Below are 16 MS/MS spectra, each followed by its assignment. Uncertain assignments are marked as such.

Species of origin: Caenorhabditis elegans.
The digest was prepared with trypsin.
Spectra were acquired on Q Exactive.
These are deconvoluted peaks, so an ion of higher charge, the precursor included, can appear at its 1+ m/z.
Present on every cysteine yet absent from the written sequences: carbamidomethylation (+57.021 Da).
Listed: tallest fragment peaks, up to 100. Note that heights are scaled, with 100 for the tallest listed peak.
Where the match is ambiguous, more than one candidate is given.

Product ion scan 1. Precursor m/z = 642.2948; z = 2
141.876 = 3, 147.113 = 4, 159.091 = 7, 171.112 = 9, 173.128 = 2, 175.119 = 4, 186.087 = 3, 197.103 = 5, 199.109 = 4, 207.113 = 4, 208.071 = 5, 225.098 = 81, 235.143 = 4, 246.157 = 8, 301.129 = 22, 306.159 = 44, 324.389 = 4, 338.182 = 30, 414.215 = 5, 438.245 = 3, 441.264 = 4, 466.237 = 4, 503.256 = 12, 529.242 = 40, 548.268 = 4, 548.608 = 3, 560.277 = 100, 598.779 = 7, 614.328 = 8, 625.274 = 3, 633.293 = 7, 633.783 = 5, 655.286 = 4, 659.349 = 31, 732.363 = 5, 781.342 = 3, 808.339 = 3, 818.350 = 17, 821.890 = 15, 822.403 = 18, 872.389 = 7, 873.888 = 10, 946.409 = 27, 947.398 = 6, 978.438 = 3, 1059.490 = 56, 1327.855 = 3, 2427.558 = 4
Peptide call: SHLQYFSDMR (secure, 99%)
Fragment assignments: 225.10 = b2, 1059.49 = y8, 306.16 = y2, 338.18 = b3, 946.41 = y7, 818.35 = y6, 598.78 = y9^2+, 633.29 = precursor-H2O^2+, 197.10 = a2, 633.78 = precursor-NH3^2+, 175.12 = y1, 466.24 = b4, 655.29 = y5, 978.44 = b8, 438.25 = a4

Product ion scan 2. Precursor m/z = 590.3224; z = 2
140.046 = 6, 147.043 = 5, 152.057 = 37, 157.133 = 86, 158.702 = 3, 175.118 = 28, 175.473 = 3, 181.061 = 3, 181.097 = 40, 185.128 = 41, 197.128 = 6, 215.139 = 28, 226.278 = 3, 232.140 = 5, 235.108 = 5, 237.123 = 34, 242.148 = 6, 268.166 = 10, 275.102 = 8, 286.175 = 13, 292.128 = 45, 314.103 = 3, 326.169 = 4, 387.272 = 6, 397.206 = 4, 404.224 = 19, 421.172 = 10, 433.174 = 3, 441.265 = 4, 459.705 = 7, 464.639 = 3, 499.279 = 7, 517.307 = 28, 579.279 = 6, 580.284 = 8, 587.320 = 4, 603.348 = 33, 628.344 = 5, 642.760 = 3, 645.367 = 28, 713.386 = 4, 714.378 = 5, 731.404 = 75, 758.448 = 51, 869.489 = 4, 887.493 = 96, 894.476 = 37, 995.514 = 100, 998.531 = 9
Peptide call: AITYQSEIVR (secure, 99%)
Fragment assignments: 995.51 = y8, 157.13 = a2, 731.40 = y6, 292.13 = internal YQ, 185.13 = b2, 894.48 = y7, 603.35 = y5, 175.12 = y1, 215.14 = internal IT, 286.18 = b3, 268.17 = b3-H2O, 499.28 = y4-NH3, 197.13 = internal IT-H2O, 387.27 = y3, 714.38 = y6-NH3, 713.39 = y6-H2O

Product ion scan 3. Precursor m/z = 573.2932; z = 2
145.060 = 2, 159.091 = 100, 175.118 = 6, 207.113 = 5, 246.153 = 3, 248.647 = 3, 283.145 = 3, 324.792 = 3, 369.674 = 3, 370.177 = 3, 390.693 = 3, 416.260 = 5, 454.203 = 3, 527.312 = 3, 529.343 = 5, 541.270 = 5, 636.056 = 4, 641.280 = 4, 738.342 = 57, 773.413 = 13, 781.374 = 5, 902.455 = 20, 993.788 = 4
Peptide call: GSVEDELVAAR (secure, 99%)
Fragment assignments: 902.46 = y8, 773.41 = y7, 175.12 = y1, 529.34 = y5, 416.26 = y4, 246.15 = y2, 145.06 = b2

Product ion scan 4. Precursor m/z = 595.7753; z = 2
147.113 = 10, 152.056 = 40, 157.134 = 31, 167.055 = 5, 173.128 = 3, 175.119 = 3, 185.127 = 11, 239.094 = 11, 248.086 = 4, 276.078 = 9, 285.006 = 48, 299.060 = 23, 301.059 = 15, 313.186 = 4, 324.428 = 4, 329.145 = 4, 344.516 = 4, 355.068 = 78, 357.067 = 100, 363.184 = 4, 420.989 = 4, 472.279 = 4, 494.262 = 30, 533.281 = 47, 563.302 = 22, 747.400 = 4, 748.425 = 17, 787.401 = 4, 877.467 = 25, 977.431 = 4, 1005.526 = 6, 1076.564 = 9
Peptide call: VNDDDVPFGGR (probable, 90%)
Fragment assignments: 533.28 = y5, 977.43 = y9, 329.15 = b3, 175.12 = y1

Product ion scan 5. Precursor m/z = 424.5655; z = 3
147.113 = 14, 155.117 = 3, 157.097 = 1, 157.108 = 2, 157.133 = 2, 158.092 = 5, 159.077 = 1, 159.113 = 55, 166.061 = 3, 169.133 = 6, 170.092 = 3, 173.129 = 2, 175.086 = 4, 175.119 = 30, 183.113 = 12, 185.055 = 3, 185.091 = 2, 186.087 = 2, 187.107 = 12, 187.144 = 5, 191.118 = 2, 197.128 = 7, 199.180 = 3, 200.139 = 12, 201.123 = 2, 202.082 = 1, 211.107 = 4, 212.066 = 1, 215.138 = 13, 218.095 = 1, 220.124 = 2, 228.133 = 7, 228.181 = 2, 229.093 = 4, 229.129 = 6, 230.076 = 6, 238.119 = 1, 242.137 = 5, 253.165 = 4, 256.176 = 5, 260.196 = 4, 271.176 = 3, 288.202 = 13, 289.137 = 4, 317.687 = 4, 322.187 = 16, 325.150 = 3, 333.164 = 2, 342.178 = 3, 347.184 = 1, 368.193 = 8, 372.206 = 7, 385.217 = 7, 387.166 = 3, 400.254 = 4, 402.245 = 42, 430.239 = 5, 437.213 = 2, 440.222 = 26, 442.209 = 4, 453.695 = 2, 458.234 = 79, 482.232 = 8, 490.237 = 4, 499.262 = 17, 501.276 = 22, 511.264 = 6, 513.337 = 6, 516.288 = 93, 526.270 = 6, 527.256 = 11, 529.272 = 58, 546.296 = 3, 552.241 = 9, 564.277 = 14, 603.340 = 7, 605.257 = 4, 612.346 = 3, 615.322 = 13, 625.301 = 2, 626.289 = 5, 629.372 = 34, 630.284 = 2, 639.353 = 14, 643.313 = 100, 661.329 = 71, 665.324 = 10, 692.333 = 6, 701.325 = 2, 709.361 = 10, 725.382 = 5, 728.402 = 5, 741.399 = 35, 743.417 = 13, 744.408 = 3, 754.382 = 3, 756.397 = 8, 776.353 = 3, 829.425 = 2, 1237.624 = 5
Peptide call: RVDSANLNNIR (secure, 99%)
Fragment assignments: 643.31 = b6, 516.29 = y4, 458.23 = b4, 529.27 = b5, 402.25 = y3, 629.37 = y5, 175.12 = y1, 440.22 = b4-H2O, 501.28 = a5, 499.26 = y4-NH3, 288.20 = y2, 615.32 = a6, 743.42 = y6, 200.14 = internal NL-CO, 756.40 = b7, 228.13 = internal NL, 372.21 = y6^2+, 385.22 = y3-NH3, 511.26 = b5-H2O, 430.24 = a4, 626.29 = b6-NH3, 158.09 = y1-NH3, 256.18 = b2, 728.40 = a7, 229.09 = internal NN, 612.35 = y5-NH3, 342.18 = internal NLN, 271.18 = y2-NH3, 157.11 = y1-H2O, 625.30 = b6-H2O, 228.18 = a2, 186.09 = internal AN, 159.08 = internal SA

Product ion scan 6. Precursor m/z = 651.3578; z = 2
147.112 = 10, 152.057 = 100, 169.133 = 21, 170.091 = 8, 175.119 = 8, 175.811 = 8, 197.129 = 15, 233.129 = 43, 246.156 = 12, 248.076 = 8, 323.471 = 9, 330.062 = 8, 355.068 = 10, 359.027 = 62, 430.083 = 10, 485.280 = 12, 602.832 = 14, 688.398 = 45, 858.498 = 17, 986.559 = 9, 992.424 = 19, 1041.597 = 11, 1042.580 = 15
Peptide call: VSEQGLSLIEAR (probable, 90%)
Fragment assignments: 688.40 = y6, 858.50 = y8, 246.16 = y2, 986.56 = y9, 175.12 = y1

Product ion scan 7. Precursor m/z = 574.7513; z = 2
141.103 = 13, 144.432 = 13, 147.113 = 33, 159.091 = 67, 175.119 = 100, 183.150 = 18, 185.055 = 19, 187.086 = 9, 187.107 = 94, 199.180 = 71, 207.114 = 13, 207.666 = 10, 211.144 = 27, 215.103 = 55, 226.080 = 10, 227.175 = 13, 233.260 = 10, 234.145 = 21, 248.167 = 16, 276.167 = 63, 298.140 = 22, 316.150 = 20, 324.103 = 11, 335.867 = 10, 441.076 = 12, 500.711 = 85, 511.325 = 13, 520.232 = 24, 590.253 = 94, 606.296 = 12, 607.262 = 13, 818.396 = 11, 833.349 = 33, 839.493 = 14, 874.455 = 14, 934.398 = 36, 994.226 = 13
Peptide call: DVTGWGENDR (probable, 90%)
Fragment assignments: 175.12 = y1, 187.11 = a2, 590.25 = y5, 159.09 = imm. W, 215.10 = b2, 934.40 = y8, 833.35 = y7, 298.14 = b3-H2O, 316.15 = b3

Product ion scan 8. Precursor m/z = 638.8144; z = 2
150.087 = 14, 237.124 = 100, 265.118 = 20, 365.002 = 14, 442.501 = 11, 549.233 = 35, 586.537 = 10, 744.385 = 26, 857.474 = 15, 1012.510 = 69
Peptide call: TYADFLYVER (uncertain, 60%) / anything else (uncertain, 40%)
Fragment assignments: 237.12 = a2, 1012.51 = y8, 265.12 = b2

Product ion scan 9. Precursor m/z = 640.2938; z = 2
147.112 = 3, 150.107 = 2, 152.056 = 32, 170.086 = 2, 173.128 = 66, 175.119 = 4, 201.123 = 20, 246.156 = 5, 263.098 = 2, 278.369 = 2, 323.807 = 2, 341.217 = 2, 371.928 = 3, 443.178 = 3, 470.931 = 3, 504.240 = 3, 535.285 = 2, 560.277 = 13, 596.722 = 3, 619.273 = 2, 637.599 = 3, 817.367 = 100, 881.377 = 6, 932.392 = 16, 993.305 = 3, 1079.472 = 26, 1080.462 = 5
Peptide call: SIFDPTDEEAR (secure, 99%)
Fragment assignments: 817.37 = y7, 173.13 = a2, 1079.47 = y9, 201.12 = b2, 932.39 = y8, 560.28 = b5, 246.16 = y2, 175.12 = y1, 504.24 = y4, 443.18 = internal PTDE, 619.27 = y5

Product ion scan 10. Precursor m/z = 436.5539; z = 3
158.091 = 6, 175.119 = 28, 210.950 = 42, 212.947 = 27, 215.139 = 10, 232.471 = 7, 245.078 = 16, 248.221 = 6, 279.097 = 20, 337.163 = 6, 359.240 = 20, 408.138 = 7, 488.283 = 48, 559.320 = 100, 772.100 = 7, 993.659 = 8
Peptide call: ELYDEVAEALR (probable, 90%)
Fragment assignments: 559.32 = y5, 488.28 = y4, 175.12 = y1, 279.10 = internal YD, 359.24 = y3, 245.08 = internal DE, 215.14 = a2, 408.14 = internal YDE, 158.09 = y1-NH3

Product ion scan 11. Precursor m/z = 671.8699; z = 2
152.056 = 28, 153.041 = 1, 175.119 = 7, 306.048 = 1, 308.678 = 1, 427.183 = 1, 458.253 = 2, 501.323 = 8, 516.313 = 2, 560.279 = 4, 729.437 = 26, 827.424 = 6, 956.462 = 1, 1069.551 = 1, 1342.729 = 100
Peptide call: LRAELEDEIVR (probable, 90%)
Fragment assignments: 1342.73 = precursor, 175.12 = y1, 827.42 = b7, 516.31 = y4, 1069.55 = b9, 956.46 = b8

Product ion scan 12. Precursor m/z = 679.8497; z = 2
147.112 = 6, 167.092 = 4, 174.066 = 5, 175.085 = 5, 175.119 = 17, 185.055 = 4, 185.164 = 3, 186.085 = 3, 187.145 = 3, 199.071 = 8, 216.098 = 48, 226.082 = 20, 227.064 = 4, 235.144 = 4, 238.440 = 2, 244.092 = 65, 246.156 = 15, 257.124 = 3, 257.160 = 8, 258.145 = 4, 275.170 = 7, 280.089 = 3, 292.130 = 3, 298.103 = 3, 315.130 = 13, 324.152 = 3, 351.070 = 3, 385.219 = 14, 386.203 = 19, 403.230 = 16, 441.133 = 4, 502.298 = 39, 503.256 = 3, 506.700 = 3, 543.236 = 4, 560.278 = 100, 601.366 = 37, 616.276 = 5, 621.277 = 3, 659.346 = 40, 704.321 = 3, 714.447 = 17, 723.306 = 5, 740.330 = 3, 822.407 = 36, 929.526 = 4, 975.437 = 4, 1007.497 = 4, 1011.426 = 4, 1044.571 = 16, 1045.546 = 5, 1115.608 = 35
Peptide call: NEADSQIVVQQK (secure, 99%)
Fragment assignments: 244.09 = b2, 216.10 = a2, 502.30 = y4, 601.37 = y5, 1115.61 = y10, 226.08 = b2-H2O, 386.20 = y3-NH3, 714.45 = y6, 403.23 = y3, 1044.57 = y9, 385.22 = y3-H2O, 315.13 = b3, 257.16 = y2-H2O, 275.17 = y2, 147.11 = y1, 258.15 = y2-NH3, 227.06 = b2-NH3, 298.10 = b3-NH3, 257.12 = internal QQ

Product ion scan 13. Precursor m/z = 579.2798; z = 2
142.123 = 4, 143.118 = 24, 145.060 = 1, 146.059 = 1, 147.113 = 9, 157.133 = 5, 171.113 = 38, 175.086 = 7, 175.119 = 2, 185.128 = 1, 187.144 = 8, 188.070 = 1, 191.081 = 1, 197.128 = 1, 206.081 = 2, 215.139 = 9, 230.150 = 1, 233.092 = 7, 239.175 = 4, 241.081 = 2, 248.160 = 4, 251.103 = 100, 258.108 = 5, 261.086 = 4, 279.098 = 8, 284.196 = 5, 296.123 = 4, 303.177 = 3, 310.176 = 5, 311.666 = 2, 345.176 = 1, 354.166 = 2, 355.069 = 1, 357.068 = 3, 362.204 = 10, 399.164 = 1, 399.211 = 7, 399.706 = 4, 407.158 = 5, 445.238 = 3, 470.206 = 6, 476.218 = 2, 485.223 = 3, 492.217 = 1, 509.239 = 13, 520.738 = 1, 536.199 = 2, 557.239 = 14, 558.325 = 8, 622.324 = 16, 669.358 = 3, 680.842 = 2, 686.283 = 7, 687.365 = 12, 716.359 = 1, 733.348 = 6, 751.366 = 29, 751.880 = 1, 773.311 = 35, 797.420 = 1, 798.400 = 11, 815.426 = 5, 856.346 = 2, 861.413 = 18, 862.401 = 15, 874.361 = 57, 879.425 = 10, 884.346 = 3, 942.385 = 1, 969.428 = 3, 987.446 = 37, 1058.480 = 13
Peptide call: VALTSESCYK (secure, 99%)
Fragment assignments: 874.36 = y7, 171.11 = b2, 987.45 = y8, 773.31 = y6, 143.12 = a2, 557.24 = y4, 1058.48 = y9, 215.14 = internal LT, 147.11 = y1, 187.14 = internal LT-CO, 686.28 = y5, 470.21 = y3, 157.13 = internal AL-CO, 284.20 = b3, 310.18 = y2, 485.22 = y8-H2O^2+, 969.43 = y8-H2O, 856.35 = y7-H2O, 197.13 = internal LT-H2O, 520.74 = y9-H2O^2+, 185.13 = internal AL

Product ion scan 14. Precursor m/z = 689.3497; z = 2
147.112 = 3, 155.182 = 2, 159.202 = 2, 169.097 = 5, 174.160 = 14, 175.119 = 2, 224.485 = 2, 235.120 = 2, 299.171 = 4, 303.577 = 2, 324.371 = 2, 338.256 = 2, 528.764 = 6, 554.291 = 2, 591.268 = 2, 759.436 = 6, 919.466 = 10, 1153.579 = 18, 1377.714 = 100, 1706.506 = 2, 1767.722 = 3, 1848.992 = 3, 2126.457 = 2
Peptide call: (pyro)-QLPHCSAALLER (probable, 90%)
Fragment assignments: 1153.58 = y10, 919.47 = y8, 528.76 = y9^2+, 759.44 = y7, 175.12 = y1

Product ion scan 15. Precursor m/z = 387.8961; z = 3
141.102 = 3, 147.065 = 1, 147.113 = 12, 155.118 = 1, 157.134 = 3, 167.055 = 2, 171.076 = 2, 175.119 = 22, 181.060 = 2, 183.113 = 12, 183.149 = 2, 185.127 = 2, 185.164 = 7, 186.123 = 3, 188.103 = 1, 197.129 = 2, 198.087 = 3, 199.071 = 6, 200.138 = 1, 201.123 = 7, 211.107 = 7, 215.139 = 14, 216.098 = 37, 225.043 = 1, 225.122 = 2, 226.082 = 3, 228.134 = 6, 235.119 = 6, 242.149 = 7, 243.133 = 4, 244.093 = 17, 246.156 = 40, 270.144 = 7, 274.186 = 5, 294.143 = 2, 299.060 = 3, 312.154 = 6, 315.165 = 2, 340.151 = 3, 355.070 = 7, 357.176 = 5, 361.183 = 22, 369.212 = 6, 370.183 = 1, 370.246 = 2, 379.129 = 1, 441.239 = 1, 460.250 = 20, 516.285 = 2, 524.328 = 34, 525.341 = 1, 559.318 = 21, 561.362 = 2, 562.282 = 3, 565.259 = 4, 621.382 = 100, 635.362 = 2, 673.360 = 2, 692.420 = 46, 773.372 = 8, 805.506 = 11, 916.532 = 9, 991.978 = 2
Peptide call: LNEIAPHLVR (secure, 99%)
Fragment assignments: 621.38 = y5, 692.42 = y6, 216.10 = internal NE-CO, 524.33 = y4, 175.12 = y1, 244.09 = internal NE, 215.14 = internal EI-CO, 805.51 = y7, 916.53 = y8-H2O, 211.11 = b2-NH3, 228.13 = b2, 235.12 = internal PH, 274.19 = y2, 357.18 = b3, 243.13 = internal EI, 226.08 = internal NE-H2O, 340.15 = b3-NH3, 157.13 = internal IA-CO, 225.12 = internal EI-H2O, 370.25 = y3-NH3, 516.29 = y9-NH3^2+, 185.13 = internal IA, 200.14 = a2

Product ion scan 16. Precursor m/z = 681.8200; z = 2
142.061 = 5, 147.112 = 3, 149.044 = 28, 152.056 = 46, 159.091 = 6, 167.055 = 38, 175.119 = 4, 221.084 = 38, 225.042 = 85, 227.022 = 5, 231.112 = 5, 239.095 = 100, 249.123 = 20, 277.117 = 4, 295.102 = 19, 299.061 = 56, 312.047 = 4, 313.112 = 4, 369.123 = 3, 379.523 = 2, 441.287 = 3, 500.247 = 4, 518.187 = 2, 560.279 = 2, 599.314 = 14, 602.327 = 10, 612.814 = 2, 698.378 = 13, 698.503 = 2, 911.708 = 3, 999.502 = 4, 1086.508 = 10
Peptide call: EFSDWVVSHEK (probable, 90%)
Fragment assignments: 249.12 = a2, 599.31 = y5, 698.38 = y6, 1086.51 = y9, 159.09 = imm. W, 999.50 = y8, 500.25 = y4, 277.12 = b2, 147.11 = y1